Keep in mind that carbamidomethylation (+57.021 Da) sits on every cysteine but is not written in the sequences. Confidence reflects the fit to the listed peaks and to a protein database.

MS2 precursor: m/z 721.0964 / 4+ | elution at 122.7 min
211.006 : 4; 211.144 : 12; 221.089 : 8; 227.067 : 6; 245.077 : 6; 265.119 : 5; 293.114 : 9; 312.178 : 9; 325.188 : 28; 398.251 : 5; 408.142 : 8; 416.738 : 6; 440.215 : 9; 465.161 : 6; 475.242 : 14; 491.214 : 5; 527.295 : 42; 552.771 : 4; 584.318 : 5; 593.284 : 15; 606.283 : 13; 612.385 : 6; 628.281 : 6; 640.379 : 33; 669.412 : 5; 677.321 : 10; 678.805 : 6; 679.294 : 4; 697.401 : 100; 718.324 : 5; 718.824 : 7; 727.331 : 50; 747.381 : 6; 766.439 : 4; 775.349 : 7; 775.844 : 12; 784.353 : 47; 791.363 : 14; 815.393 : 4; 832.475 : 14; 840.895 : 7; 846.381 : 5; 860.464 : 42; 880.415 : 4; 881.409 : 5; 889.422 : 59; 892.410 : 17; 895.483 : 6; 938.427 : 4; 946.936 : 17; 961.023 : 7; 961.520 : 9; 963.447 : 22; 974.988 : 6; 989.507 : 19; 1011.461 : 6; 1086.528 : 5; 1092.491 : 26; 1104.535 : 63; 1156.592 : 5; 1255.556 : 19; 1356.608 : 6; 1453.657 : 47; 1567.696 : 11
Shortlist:
1) VRAAEIGYEDPINPTYEATNAMYHR: very strong
Elemental formula: C126H189N35O41S
Calculated monoisotopic mass: 2880.3501 Da
Error: +2.2 ppm
Bonds covered: 20 of 24
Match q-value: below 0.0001
Organism: Mus musculus
Precursor neutral mass: 2880.356 Da
Peak annotations:
211.144 → int(PI)
227.067 → int(ED-H2O)
245.077 → int(ED)
265.119 → int(TY)
293.114 → int(YE)
312.178 → y2
325.188 → int(PIN)
398.251 → b4
408.142 → int(YED)
440.215 → int(DPIN)
465.161 → int(GYED)
475.242 → y3
491.214 → int(PTYE)
527.295 → b5
552.771 → b10++
593.284 → y15+++
606.283 → y4
612.385 → a6
628.281 → y10++
640.379 → b6
677.321 → y5
678.805 → y11++
697.401 → b7
718.324 → y12-H2O++
718.824 → y12-NH3++
727.331 → y12++
775.349 → y13-H2O++
775.844 → y13-NH3++
784.353 → y13++
791.363 → y6
832.475 → a8
840.895 → y14++
860.464 → b8
880.415 → y15-H2O++
889.422 → y15++
892.410 → y7
938.427 → y16-NH3++
946.936 → y16++
963.447 → y8
989.507 → b9
1011.461 → y17++
1086.528 → b10-H2O
1092.491 → y9
1104.535 → b10
1255.556 → y10
1356.608 → y11
1453.657 → y12
1567.696 → y13

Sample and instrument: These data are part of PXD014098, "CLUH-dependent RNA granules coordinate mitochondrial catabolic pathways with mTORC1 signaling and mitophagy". Sample species: Mus musculus. Conditions of this sample: material: primary hepatocytes; genotype: liver-specific Cluh knockout. Proteins were cut into peptides with trypsin. Run on Q Exactive, fragmented with HCD.